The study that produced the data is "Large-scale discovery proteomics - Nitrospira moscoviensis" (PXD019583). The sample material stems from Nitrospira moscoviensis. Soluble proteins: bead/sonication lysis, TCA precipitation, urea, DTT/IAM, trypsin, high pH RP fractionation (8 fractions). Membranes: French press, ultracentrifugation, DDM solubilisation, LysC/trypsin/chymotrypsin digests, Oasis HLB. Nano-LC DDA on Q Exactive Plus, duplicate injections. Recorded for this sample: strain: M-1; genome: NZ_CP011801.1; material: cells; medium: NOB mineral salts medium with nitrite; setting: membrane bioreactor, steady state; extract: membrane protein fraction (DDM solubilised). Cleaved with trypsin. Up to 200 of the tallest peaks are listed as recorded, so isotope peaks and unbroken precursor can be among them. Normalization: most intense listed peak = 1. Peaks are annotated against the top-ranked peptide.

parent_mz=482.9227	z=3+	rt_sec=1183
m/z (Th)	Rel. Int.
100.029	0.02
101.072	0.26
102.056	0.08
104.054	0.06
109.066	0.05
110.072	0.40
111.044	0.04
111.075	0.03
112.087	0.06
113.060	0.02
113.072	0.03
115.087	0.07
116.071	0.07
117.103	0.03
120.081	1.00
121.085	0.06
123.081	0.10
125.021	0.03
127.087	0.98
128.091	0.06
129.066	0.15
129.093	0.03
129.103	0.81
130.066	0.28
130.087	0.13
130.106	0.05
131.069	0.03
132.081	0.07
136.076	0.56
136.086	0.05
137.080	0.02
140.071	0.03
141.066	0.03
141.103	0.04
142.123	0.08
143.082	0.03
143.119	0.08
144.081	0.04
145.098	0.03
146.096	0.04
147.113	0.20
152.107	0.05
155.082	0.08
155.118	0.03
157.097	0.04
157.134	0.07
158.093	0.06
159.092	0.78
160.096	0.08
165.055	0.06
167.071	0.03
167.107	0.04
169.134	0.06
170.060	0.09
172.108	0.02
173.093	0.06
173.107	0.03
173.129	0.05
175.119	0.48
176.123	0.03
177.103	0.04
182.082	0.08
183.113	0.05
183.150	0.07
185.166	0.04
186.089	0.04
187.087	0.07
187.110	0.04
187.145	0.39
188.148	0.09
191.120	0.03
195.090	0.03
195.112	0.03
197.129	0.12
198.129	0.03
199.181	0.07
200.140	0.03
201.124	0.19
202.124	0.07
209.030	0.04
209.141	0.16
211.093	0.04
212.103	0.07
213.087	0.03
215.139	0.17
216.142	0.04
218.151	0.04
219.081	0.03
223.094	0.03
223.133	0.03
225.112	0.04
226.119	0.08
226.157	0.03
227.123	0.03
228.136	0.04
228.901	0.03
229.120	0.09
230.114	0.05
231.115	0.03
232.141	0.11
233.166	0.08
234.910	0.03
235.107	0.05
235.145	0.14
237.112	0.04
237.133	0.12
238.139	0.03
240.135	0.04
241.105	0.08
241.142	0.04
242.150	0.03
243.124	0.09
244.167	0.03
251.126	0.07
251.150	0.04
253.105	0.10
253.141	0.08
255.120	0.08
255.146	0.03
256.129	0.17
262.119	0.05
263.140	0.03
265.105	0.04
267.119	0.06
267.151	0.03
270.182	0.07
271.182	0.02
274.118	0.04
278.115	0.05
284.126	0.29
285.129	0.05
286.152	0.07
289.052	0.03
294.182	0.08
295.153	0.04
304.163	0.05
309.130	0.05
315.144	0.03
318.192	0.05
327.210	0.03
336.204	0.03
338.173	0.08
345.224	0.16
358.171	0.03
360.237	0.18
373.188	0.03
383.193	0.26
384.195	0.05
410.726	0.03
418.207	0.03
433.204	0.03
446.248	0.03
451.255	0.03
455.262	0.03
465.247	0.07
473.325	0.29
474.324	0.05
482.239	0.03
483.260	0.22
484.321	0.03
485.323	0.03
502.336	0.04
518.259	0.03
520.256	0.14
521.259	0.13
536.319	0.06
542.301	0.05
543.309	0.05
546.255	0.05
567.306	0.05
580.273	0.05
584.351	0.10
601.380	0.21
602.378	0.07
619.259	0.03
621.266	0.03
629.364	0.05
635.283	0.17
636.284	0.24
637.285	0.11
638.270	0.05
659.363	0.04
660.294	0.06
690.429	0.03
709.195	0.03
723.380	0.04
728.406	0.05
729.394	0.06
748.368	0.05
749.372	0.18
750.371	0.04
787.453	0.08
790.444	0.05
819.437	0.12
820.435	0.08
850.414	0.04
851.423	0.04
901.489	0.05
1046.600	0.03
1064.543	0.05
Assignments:
- 147.11: y1 +K
- 360.24: y3 +GR
- 473.33: y4 +L
- 601.38: y5 +Q
- 787.45: y6 +W
- 901.49: y7 +N
- 451.26: y7++
- 155.08: b1 +(cam)-P
- 284.13: b2 +E
- 383.19: b3 +V
- 546.26: b4 +Y
- 660.29: b5 +N
- 129.10: y1-H2O
- 130.09: y1-NH3
- 172.11: y3-NH3++
- 584.35: y5-NH3
- 127.09: a1
- 256.13: a2
- 518.26: a4
- 101.07: imm(Q)
- 102.06: imm(E)
- 112.09: imm(R-NH3)
- 136.08: imm(Y)
- 159.09: imm(W)
- 128.09: a1 isotope
- 130.11: y1-H2O isotope
- 137.08: imm(Y) isotope
- 160.10: imm(W) isotope
- 285.13: b2 isotope
- 384.20: b3 isotope
- 474.32: y4 isotope
Potential peptides: {"(cam)-PEVYNWQLGRK": "likely", "PE(cam)VYNWQLGRK": "unlikely"}
Same sequence; the site is what is uncertain.
Observed mass: 1445.746 Da